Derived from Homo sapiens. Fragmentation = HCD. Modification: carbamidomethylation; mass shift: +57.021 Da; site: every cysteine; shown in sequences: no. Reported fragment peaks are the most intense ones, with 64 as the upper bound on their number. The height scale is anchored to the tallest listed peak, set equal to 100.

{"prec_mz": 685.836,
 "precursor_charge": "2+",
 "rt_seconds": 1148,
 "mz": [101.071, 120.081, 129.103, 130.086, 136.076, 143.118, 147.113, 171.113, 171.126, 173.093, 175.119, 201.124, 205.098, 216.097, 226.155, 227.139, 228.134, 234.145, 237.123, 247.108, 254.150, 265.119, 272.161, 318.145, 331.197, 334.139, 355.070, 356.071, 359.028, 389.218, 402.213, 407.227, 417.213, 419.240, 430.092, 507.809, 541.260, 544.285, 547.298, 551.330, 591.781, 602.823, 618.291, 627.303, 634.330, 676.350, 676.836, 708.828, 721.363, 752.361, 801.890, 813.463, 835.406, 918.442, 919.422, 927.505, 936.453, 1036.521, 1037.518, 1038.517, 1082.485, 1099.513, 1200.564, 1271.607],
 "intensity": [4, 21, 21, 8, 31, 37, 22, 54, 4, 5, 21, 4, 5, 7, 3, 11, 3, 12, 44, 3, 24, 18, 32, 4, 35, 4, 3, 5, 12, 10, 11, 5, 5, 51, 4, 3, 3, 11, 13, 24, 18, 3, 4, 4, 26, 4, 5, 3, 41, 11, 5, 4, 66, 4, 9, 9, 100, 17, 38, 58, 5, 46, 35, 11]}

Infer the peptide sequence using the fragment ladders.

The precursor has m/z 685.836 and charge 2+, which gives a neutral mass of 1369.657 Da.

y series, read from the C-terminus, starting from water plus a proton (19.018):
y1 175.119: +156.101 = R
y3 419.240: +244.121 = perhaps F + P, or L/I + M (order unknown)
y4 547.298: +128.058 = Q
y5 634.330: +87.032 = S
y6 721.363: +87.033 = S
y7 835.406: +114.043 = N
y8 936.453: +101.047 = T
y9 1099.513: +163.060 = Y
y10 1200.564: +101.051 = T
y11 1271.607: +71.043 = A
Taking the last y ion from MH+ leaves 99.06 = V

The b series is read from the N-terminus and starts from a proton (1.007):
b2 171.113: +170.106 = perhaps A + V, or G + L/I (order unknown)
b3 272.161: +101.048 = T

These steps get as far as VATYTNSSQ{244.121}R, leaving the gaps open.

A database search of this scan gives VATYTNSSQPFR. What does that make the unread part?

The gap of 244.121 is PF, calculated 244.121.
Calculated mass 1369.663 Da; observed 1369.657 Da.

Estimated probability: 99%
Peak assignments:
ion	m/z
Q immonium	101.071
F immonium	120.081
Y immonium	136.076
a2+	143.118
b2+	171.113
internal AT	173.093
y1+	175.119
internal TN	216.097
internal TY-CO	237.123
internal TY-H2O	247.108
b3-H2O+	254.150
internal TY	265.119
b3+	272.161
y3-NH3+	402.213
b4-H2O+	417.213
y3+	419.240
y9-H2O++	541.260
y4+	547.298
y10-H2O++	591.781
y11-H2O++	627.303
y5+	634.330
p-H2O++	676.836
y6+	721.363
y7+	835.406
y8-H2O+	918.442
y8-NH3+	919.422
y8+	936.453
y9-NH3+	1082.485
y9+	1099.513
y10+	1200.564
y11+	1271.607